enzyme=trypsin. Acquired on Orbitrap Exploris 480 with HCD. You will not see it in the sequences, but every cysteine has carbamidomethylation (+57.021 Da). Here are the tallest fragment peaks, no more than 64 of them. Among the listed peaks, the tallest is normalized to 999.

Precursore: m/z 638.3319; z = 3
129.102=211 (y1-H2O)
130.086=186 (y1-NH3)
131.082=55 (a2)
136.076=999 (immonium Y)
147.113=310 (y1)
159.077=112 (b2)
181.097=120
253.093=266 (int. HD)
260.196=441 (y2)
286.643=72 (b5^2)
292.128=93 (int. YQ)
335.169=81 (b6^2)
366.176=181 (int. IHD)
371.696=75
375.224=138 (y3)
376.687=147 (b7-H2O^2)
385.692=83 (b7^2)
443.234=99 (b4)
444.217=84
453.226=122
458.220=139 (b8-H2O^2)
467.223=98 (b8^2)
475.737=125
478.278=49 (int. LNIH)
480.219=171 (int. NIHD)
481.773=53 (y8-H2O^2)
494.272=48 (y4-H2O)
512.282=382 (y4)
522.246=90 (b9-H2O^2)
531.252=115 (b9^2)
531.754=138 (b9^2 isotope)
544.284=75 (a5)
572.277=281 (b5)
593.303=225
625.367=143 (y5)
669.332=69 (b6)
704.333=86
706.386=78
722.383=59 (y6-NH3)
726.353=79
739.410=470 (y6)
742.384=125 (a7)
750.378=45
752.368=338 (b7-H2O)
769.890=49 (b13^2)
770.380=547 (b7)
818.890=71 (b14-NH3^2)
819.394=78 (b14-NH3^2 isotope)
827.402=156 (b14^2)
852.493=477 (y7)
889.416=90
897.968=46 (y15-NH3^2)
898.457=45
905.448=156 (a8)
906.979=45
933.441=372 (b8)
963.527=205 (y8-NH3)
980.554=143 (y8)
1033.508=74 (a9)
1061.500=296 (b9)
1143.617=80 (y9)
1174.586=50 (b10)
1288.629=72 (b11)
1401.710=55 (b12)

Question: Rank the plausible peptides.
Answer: TGQREPTYQLNIHDIK (very high, 99%)

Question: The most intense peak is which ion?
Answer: The ion immonium Y accounts for m/z 136.076: the immonium ion of tyrosine.

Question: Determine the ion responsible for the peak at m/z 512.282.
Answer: The peak at m/z 512.282 belongs to y4, i.e. the last 4 residues (HDIK), charge 1+.

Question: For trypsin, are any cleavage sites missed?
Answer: The number of missed sites is 1: after R4.

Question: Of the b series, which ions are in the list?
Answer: b2, b4, b5, b6, b7, b8, b9, b10, b11, b12, b13 and b14.